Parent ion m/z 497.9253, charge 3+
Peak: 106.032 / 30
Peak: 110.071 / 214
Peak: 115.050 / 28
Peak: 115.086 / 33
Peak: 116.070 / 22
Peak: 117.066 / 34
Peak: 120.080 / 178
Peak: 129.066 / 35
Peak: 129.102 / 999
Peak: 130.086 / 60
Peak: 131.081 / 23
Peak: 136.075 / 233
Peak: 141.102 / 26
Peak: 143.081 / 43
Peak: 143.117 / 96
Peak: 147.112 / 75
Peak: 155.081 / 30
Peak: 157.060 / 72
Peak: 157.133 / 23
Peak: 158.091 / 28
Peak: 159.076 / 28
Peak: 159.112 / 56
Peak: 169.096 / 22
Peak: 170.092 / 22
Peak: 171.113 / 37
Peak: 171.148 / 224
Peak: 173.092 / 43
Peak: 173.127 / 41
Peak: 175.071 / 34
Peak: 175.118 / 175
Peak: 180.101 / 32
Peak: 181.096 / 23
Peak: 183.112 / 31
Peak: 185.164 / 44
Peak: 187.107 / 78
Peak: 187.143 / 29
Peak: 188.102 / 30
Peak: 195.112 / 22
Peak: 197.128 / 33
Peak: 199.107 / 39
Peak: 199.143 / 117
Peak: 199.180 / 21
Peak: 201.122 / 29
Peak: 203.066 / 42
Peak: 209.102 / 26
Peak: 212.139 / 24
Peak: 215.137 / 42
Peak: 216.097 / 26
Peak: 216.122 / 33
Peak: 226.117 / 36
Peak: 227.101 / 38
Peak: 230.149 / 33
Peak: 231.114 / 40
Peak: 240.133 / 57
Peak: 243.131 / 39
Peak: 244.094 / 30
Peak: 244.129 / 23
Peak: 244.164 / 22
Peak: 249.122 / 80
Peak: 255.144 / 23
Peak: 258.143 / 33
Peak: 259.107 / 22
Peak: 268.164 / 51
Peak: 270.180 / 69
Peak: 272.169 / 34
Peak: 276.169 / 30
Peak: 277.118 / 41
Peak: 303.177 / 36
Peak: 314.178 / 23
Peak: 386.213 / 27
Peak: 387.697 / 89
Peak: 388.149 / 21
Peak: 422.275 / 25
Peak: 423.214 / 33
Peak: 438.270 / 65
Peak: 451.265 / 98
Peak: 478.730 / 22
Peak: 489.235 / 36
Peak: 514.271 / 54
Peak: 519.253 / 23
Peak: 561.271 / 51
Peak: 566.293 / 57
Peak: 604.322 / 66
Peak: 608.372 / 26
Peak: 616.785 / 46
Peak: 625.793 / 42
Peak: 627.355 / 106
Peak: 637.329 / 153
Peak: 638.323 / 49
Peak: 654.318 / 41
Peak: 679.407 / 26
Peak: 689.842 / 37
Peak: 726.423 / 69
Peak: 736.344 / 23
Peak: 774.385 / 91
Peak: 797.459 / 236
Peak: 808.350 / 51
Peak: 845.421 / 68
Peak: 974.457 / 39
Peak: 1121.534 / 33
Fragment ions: 110.071 -> Imm-H, 120.080 -> Imm-F, 136.075 -> Imm-Y, 158.091 -> y1-NH3, 175.118 -> y1, 387.697 -> y6^2, 423.214 -> y7^2, 451.265 -> y3, 478.730 -> y8-H2O^2, 561.271 -> y9^2, 566.293 -> y4, 616.785 -> y10-H2O^2, 625.793 -> y10^2, 637.329 -> y5, 689.842 -> y11^2, 774.385 -> y6, 845.421 -> y7, 974.457 -> y8, 1121.534 -> y9
Putative IDs:
* IKEFEAHADYIR (prob. 0.99)
Molecular formula: C68H102N18O20
Explained intensity: 27%
Bond coverage: 10 of 11
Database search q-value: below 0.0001
Protein: Beta'-coat protein (PTTT1_LOCUS12462, A0A8J9X1M2)
Precursor neutral mass: 1490.754 Da
Residues the ladder does not order: Y10-I11
Likely interfering peptide: VVAVIQNPR (2+), giving 199.143 -> b2, 270.180 -> b3, 272.169 -> y2, 386.213 -> y3, 514.271 -> y4, 627.355 -> y5, 726.423 -> y6, 797.459 -> y7

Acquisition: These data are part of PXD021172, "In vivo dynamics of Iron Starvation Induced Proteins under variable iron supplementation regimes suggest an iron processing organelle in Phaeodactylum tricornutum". Source species: Phaeodactylum tricornutum. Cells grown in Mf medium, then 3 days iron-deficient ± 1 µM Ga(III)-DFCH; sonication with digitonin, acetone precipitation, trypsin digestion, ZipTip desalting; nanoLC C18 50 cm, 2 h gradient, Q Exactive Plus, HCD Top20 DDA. Sample conditions: material: cells. Enzyme: trypsin. Mass spectrometer used: Q Exactive Plus.